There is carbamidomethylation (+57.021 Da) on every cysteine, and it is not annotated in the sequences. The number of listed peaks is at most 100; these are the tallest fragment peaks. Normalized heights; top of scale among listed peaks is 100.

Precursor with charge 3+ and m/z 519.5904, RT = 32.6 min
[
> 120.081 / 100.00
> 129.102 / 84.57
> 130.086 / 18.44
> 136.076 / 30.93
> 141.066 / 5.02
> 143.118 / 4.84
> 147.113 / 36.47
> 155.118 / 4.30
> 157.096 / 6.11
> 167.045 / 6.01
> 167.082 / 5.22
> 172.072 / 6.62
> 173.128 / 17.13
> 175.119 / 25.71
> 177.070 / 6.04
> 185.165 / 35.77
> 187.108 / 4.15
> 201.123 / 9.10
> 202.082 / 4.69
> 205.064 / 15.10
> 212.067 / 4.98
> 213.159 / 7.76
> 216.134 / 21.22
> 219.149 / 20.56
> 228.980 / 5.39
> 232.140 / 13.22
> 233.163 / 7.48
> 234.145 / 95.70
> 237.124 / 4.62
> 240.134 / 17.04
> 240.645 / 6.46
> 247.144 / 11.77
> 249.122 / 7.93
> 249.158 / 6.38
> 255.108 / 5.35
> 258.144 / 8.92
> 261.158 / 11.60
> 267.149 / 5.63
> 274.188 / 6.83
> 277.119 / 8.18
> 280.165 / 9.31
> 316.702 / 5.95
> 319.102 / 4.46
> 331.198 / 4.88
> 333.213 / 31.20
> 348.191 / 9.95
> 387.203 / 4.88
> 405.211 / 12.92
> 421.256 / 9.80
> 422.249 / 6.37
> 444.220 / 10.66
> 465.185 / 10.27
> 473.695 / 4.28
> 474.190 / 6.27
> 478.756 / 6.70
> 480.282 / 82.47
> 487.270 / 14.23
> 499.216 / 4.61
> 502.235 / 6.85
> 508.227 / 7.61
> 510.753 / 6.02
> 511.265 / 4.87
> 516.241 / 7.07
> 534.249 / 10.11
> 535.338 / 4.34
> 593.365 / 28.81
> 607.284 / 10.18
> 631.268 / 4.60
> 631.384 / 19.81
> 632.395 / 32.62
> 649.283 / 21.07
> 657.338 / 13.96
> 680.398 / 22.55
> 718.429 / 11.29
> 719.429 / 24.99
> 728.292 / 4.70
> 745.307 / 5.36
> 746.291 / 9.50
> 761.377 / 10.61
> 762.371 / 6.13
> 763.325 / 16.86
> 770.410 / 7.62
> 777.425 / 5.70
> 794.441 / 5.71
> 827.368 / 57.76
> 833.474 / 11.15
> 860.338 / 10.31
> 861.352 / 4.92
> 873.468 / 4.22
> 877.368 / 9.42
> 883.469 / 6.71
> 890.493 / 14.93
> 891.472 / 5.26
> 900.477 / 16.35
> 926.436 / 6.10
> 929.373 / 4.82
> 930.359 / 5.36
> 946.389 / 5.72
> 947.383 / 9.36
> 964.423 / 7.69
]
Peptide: KEFEDNNSIFVSK (99%)
Molecular formula: C69H105N17O24
Error: -1.6 ppm
Cleavages seen: 10 of 12
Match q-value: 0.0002
Measured neutral mass: 1555.749 Da
Order not fixed by the main ion series: K1-E2, E4-D5
Peak labels:
m/z 147.113: y1
m/z 234.145: y2
m/z 333.213: y3
m/z 480.282: y4
m/z 240.645: y4++
m/z 593.365: y5
m/z 680.398: y6
m/z 794.441: y7
m/z 258.144: b2
m/z 405.211: b3
m/z 649.283: b5
m/z 763.325: b6
m/z 877.368: b7
m/z 129.102: y1-H2O
m/z 130.086: y1-NH3
m/z 216.134: y2-H2O
m/z 240.134: b2-H2O
m/z 387.203: b3-H2O
m/z 516.241: b4-H2O
m/z 631.268: b5-H2O
m/z 860.338: b7-NH3
m/z 946.389: b8-H2O
m/z 947.383: b8-NH3
m/z 473.695: b8-H2O++
m/z 474.190: b8-NH3++
m/z 173.128: internal-SI-CO
m/z 187.108: internal-VS
m/z 201.123: internal-SI
m/z 202.082: internal-NS
m/z 219.149: internal-FV-CO
m/z 233.163: internal-IF-CO
m/z 247.144: internal-FV
m/z 249.122: internal-EF-CO
m/z 261.158: internal-IF
m/z 277.119: internal-EF
m/z 348.191: internal-SIF
m/z 120.081: imm F

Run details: Sample details: organism: Metallosphaera javensis; material: whole cells; treatment: none (host monoculture). The proteins were cleaved with trypsin. The instrument was Orbitrap Exploris 480, and the fragmentation method was HCD.